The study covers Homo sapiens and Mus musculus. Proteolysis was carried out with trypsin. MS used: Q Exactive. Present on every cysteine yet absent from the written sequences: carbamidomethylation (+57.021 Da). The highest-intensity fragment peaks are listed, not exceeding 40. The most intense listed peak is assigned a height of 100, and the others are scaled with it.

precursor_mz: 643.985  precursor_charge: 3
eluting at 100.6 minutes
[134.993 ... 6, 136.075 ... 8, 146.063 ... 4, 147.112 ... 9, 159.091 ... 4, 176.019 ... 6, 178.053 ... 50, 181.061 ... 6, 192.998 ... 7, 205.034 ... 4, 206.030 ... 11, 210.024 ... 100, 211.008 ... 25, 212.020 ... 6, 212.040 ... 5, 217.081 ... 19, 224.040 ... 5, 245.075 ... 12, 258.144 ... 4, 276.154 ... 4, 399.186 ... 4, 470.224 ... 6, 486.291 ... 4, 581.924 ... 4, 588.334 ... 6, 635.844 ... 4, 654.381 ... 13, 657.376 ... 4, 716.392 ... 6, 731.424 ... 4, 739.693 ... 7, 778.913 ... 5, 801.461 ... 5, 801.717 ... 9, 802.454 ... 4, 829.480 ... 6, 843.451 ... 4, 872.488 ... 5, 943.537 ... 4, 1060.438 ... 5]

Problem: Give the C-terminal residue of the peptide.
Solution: That is lysine (K).

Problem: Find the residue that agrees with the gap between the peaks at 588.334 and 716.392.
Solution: Observed 128.058, residue mass 128.059, matched to glutamine (Q).

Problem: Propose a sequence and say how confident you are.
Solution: DEENEELNKLQALQEK (prob. 99%)

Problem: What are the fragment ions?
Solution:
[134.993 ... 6 [?], 136.075 ... 8 [?], 146.063 ... 4 [?], 147.112 ... 9 [y1], 159.091 ... 4 [?], 176.019 ... 6 [?], 178.053 ... 50 [?], 181.061 ... 6 [?], 192.998 ... 7 [?], 205.034 ... 4 [?], 206.030 ... 11 [?], 210.024 ... 100 [?], 211.008 ... 25 [?], 212.020 ... 6 [?], 212.040 ... 5 [?], 217.081 ... 19 [a2], 224.040 ... 5 [?], 245.075 ... 12 [b2], 258.144 ... 4 [y2-H2O], 276.154 ... 4 [y2], 399.186 ... 4 [?], 470.224 ... 6 [?], 486.291 ... 4 [?], 581.924 ... 4 [?], 588.334 ... 6 [y5], 635.844 ... 4 [?], 654.381 ... 13 [?], 657.376 ... 4 [y11 2+], 716.392 ... 6 [y6], 731.424 ... 4 [?], 739.693 ... 7 [?], 778.913 ... 5 [y13 2+], 801.461 ... 5 [?], 801.717 ... 9 [?], 802.454 ... 4 [?], 829.480 ... 6 [y7], 843.451 ... 4 [y14 2+], 872.488 ... 5 [?], 943.537 ... 4 [?], 1060.438 ... 5 [?]]

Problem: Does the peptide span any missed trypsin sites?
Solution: 1 (after K9).

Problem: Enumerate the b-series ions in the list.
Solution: b2.